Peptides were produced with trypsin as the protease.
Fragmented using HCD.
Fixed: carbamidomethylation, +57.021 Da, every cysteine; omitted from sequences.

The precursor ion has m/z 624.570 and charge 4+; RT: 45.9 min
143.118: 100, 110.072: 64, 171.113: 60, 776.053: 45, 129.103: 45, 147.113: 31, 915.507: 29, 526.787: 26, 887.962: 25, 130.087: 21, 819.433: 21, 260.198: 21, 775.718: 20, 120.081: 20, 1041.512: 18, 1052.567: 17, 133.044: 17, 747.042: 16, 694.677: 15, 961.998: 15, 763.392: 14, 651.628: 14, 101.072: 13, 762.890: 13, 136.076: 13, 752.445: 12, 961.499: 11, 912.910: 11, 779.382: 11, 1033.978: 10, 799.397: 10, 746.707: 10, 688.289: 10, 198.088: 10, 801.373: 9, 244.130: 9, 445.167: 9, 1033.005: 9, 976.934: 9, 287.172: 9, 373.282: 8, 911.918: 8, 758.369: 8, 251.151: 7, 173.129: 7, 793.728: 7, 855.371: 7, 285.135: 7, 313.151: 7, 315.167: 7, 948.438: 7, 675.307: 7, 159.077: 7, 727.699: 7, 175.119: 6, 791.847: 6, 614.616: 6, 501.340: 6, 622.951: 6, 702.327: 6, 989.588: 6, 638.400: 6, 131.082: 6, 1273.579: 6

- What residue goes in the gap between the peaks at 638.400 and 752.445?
  The spacing comes out at 114.045. That corresponds to asparagine (N), residue mass 114.043.

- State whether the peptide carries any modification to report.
  None to report.

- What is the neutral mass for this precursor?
  First m/z − 1.00728, then × 4: 2494.251 Da.

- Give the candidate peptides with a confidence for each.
  VASGVCFHLFTSHHYNHQLLK - very high, 99%

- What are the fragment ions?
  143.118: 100 a2+, 110.072: 64 H immonium, 171.113: 60 b2+, 776.053: 45 y19+++ iso1, 129.103: 45 y1-H2O+, 147.113: 31 y1+, 915.507: 29 y7+, 526.787: 26 y8++, 887.962: 25 y14++, 130.087: 21 y1-NH3+, 819.433: 21 y13++, 260.198: 21 y2+, 775.718: 20 y19+++, 120.081: 20 F immonium, 1041.512: 18 y16++, 1052.567: 17 y8+, 133.044: 17 C(cam) immonium, 747.042: 16 y18+++ iso1, 694.677: 15 y16+++, 961.998: 15 y15++ iso1, 763.392: 14 y12++ iso1, 651.628: 14 unassigned, 101.072: 13 Q immonium, 762.890: 13 y12++, 136.076: 13 Y immonium, 752.445: 12 y6+, 961.499: 11 y15++, 912.910: 11 unassigned, 779.382: 11 unassigned, 1033.978: 10 unassigned, 799.397: 10 y20+++, 746.707: 10 y18+++, 688.289: 10 unassigned, 198.088: 10 unassigned, 801.373: 9 unassigned, 244.130: 9 internal SGV, 445.167: 9 internal CFH, 1033.005: 9 y16-NH3++, 976.934: 9 unassigned, 287.172: 9 a4+, 373.282: 8 y3+, 911.918: 8 unassigned, 758.369: 8 unassigned, 251.151: 7 internal HL, 173.129: 7 unassigned, 793.728: 7 unassigned, 855.371: 7 unassigned, 285.135: 7 internal FH, 313.151: 7 unassigned, 315.167: 7 b4+, 948.438: 7 unassigned, 675.307: 7 unassigned, 159.077: 7 internal AS, 727.699: 7 y17+++, 175.119: 6 unassigned, 791.847: 6 unassigned, 614.616: 6 unassigned, 501.340: 6 y4+, 622.951: 6 unassigned, 702.327: 6 unassigned, 989.588: 6 unassigned, 638.400: 6 y5+, 131.082: 6 internal AS-CO, 1273.579: 6 unassigned

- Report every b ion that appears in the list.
  b2 and b4.